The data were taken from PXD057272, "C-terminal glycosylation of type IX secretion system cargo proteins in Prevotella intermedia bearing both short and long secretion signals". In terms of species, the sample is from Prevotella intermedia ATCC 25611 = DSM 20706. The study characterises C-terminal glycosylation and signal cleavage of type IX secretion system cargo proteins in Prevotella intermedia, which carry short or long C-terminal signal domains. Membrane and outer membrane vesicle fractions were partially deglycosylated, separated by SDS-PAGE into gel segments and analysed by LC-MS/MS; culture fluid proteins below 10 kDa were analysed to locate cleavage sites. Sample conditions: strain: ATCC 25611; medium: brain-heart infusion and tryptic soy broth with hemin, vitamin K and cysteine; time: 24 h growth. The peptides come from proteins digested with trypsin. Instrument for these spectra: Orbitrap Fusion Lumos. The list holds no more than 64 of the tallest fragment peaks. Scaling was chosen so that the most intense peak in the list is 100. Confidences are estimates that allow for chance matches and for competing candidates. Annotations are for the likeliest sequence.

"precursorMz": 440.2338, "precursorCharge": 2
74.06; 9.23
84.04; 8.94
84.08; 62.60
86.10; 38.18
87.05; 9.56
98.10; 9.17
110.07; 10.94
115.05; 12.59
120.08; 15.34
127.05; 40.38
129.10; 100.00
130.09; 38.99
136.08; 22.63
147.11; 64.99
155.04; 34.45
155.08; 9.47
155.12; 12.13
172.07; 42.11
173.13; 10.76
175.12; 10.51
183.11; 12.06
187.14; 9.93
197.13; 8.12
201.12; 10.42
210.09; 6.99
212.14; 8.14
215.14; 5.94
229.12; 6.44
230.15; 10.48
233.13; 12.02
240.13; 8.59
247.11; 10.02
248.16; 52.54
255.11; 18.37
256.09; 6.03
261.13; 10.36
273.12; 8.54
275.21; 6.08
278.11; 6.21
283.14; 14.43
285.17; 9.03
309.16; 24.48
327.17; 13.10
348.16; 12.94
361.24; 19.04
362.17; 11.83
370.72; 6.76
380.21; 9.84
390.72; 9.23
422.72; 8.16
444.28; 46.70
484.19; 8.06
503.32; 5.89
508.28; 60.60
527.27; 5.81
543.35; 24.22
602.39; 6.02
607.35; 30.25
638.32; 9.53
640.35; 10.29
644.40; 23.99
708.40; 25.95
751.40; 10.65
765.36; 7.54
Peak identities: y1 +K = 147.11, y2 +T = 248.16, y3 +I = 361.24, y4 +M(ox) = 508.28, y5 +V = 607.35, y6 +T = 708.40, b2 +GN = 172.07, b3 +T = 273.12, y1-H2O = 129.10, y1-NH3 = 130.09, y2-H2O = 230.15, y4-CH4SO = 444.28, y5-CH4SO = 543.35, y6-CH4SO = 644.40, b2-NH3 = 155.04, b3-H2O = 255.11, b3-NH3 = 256.09, int. TVM(ox) = 348.16, int. M(ox)IT = 362.17, immonium T = 74.06, immonium K-NH3 = 84.08, immonium L/I = 86.10, immonium N = 87.05
First choice: GNTVM(ox)ITK [99%]
Mods: oxidation on M5 | Theoretical neutral mass: 878.4532 Da | Mass error: -0.1 ppm | Cleavages seen: 6 of 7 | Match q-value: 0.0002 | Protein: Elongation factor P (efp, A0A2A6EID5) | Location: 33-40 | Species: Prevotella intermedia | Stretches of unproven order: G1-N2